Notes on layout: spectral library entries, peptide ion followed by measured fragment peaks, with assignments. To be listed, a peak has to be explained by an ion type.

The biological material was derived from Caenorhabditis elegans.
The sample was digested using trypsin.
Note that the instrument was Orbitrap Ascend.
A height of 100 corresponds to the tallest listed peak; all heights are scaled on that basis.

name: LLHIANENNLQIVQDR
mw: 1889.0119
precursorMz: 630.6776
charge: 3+
ions:
  - mz: 110.072
    intensity: 8
    annotation: "H immonium"
  - mz: 175.119
    intensity: 24
    annotation: "y1"
  - mz: 199.180
    intensity: 23
    annotation: "a2"
  - mz: 227.175
    intensity: 12
    annotation: "b2"
  - mz: 364.234
    intensity: 18
    annotation: "b3"
  - mz: 418.205
    intensity: 22
    annotation: "y3"
  - mz: 501.753
    intensity: 12
    annotation: "b9-NH3(2+)"
  - mz: 510.267
    intensity: 24
    annotation: "b9(2+)"
  - mz: 517.273
    intensity: 66
    annotation: "y4"
  - mz: 566.811
    intensity: 16
    annotation: "b10(2+)"
  - mz: 622.325
    intensity: 8
    annotation: "b11-NH3(2+)"
  - mz: 662.399
    intensity: 10
    annotation: "b6"
  - mz: 741.393
    intensity: 17
    annotation: "y6-NH3"
  - mz: 758.416
    intensity: 100
    annotation: "y6"
  - mz: 791.442
    intensity: 16
    annotation: "b7"
  - mz: 888.465
    intensity: 9
    annotation: "b8-NH3"
  - mz: 905.486
    intensity: 15
    annotation: "b8"
  - mz: 1019.529
    intensity: 44
    annotation: "b9"
  - mz: 1132.616
    intensity: 12
    annotation: "b10"
Probability correct: 0.99

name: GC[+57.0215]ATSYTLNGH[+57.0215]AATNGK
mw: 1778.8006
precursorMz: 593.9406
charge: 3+
ions:
  - mz: 129.102
    intensity: 10
    annotation: "y1-H2O"
  - mz: 136.076
    intensity: 9
    annotation: "Y immonium"
  - mz: 147.113
    intensity: 6
    annotation: "y1"
  - mz: 173.092
    intensity: 8
    annotation: "int(AT)"
  - mz: 190.064
    intensity: 11
    annotation: "a2"
  - mz: 204.135
    intensity: 5
    annotation: "y2"
  - mz: 218.060
    intensity: 43
    annotation: "b2"
  - mz: 289.096
    intensity: 16
    annotation: "b3"
  - mz: 378.193
    intensity: 5
    annotation: "y7(2+)"
  - mz: 390.143
    intensity: 5
    annotation: "b4"
  - mz: 406.704
    intensity: 6
    annotation: "y8(2+)"
  - mz: 419.225
    intensity: 7
    annotation: "y4"
  - mz: 463.725
    intensity: 10
    annotation: "y9(2+)"
  - mz: 490.263
    intensity: 8
    annotation: "y5"
  - mz: 520.267
    intensity: 11
    annotation: "y10(2+)"
  - mz: 561.296
    intensity: 10
    annotation: "y6"
  - mz: 570.792
    intensity: 33
    annotation: "y11(2+)"
  - mz: 587.937
    intensity: 24
    annotation: "p-H2O(3+)"
  - mz: 643.809
    intensity: 5
    annotation: "y12-NH3(2+)"
  - mz: 652.323
    intensity: 39
    annotation: "y12(2+)"
  - mz: 686.833
    intensity: 7
    annotation: "y13-H2O(2+)"
  - mz: 687.331
    intensity: 8
    annotation: "y13-NH3(2+)"
  - mz: 695.838
    intensity: 65
    annotation: "y13(2+)"
  - mz: 737.855
    intensity: 8
    annotation: "y14-NH3(2+)"
  - mz: 746.363
    intensity: 91
    annotation: "y14(2+)"
  - mz: 755.375
    intensity: 8
    annotation: "y7"
  - mz: 772.874
    intensity: 18
    annotation: "y15-H2O(2+)"
  - mz: 773.375
    intensity: 24
    annotation: "y15-NH3(2+)"
  - mz: 781.881
    intensity: 100
    annotation: "y15(2+)"
  - mz: 812.398
    intensity: 13
    annotation: "y8"
  - mz: 926.442
    intensity: 25
    annotation: "y9"
  - mz: 1039.527
    intensity: 14
    annotation: "y10"
  - mz: 1140.581
    intensity: 9
    annotation: "y11"
Probability correct: 0.90

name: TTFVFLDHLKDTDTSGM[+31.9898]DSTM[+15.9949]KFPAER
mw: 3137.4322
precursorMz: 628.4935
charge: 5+
ions:
  - mz: 120.081
    intensity: 89
    annotation: "F immonium"
  - mz: 175.108
    intensity: 100
    annotation: "a2"
  - mz: 175.119
    intensity: 16
    annotation: "y1"
  - mz: 185.092
    intensity: 13
    annotation: "b2-H2O"
  - mz: 203.103
    intensity: 78
    annotation: "b2"
  - mz: 219.149
    intensity: 82
    annotation: "int(FV-CO)"
  - mz: 221.128
    intensity: 28
    annotation: "int(TF-CO)"
  - mz: 247.144
    intensity: 40
    annotation: "int(FV)"
  - mz: 249.124
    intensity: 14
    annotation: "int(TF)"
  - mz: 332.160
    intensity: 15
    annotation: "b3-H2O"
  - mz: 472.252
    intensity: 81
    annotation: "y4"
  - mz: 541.769
    intensity: 22
    annotation: "y9(2+)"
  - mz: 599.283
    intensity: 15
    annotation: "y10(2+)"
  - mz: 619.320
    intensity: 31
    annotation: "y5"
  - mz: 624.891
    intensity: 18
    annotation: "p-H2O(5+)"
  - mz: 625.093
    intensity: 26
    annotation: "p-NH3(5+)"
  - mz: 625.293
    intensity: 31
    annotation: "p-NH3(5+) iso1"
  - mz: 625.491
    intensity: 18
    annotation: "p-NH3(5+) iso2"
  - mz: 677.308
    intensity: 16
    annotation: "y12-CH4SO(2+)"
  - mz: 680.797
    intensity: 14
    annotation: "y11(2+)"
  - mz: 709.308
    intensity: 59
    annotation: "y12(2+)"
  - mz: 720.826
    intensity: 16
    annotation: "y13-CH4SO(2+)"
  - mz: 747.416
    intensity: 18
    annotation: "y6"
  - mz: 752.824
    intensity: 45
    annotation: "y13(2+)"
  - mz: 772.348
    intensity: 13
    annotation: "y20(3+)"
  - mz: 803.347
    intensity: 30
    annotation: "y14(2+)"
  - mz: 810.690
    intensity: 14
    annotation: "y21(3+)"
  - mz: 848.384
    intensity: 18
    annotation: "y22(3+)"
  - mz: 860.861
    intensity: 10
    annotation: "y15(2+)"
  - mz: 897.408
    intensity: 92
    annotation: "y23(3+)"
  - mz: 930.430
    intensity: 24
    annotation: "y24(3+)"
  - mz: 968.898
    intensity: 11
    annotation: "y17(2+)"
  - mz: 1032.944
    intensity: 10
    annotation: "y18(2+)"
Probability correct: 0.90